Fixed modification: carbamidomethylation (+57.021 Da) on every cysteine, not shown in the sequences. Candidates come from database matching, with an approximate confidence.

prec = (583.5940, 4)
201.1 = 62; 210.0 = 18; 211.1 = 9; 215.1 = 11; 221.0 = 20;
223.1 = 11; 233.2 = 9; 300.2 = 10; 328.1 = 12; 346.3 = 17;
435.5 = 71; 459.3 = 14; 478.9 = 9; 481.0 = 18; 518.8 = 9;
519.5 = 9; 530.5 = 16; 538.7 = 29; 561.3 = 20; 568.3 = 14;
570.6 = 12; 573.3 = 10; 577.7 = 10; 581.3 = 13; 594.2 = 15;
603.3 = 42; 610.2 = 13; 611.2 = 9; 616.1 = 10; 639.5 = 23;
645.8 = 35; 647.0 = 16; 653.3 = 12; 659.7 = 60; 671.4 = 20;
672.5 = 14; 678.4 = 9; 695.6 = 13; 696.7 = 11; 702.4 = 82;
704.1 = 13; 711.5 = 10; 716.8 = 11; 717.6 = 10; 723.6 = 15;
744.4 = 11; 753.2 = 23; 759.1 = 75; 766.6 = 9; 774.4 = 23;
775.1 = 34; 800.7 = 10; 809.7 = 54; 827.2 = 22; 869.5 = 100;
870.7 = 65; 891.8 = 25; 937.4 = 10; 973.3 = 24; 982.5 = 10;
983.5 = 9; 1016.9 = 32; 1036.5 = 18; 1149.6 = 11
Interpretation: TVVSYETSKLQILPLEAIKAK
Match confidence: 99%
Mods: none | Formula: C107H183N25O32 | Share of listed intensity explained: 34% | Bonds covered: 12 of 20 | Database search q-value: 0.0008 | From protein: F-ATPase gamma subunit (CELE_Y69A2AR.18, Q95XJ0) | Location: 194-214 | Species: Caenorhabditis elegans | Measured neutral mass: 2330.347 Da
Assigned peaks: 201.1 [b(2)]; 300.2 [b(3)]; 328.1 [y(3)-H2O]; 346.3 [y(3)]; 435.5 [y(8)^2]; 459.3 [y(4)]; 530.5 [y(5)]; 659.7 [y(6)]; 744.4 [y(20)^3]; 827.2 [y(15)^2]; 869.5 [y(8)]; 891.8 [y(16)^2]; 937.4 [b(17)^2]; 973.3 [y(17)^2]; 982.5 [y(9)]; 1016.9 [y(18)^2]

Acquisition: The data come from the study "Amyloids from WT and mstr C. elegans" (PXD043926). Sample organism: Caenorhabditis elegans. Recorded for this sample: strain: N2; genotype: wild type; material: whole worms; time: young adult; extract: amyloid enrichment (water-recovered, NaCl-precipitated insoluble fraction). Digestion was done with trypsin. Precursors were fragmented using HCD; instrument: Orbitrap Fusion Lumos. Fragment m/z values are accurate only to about 0.5.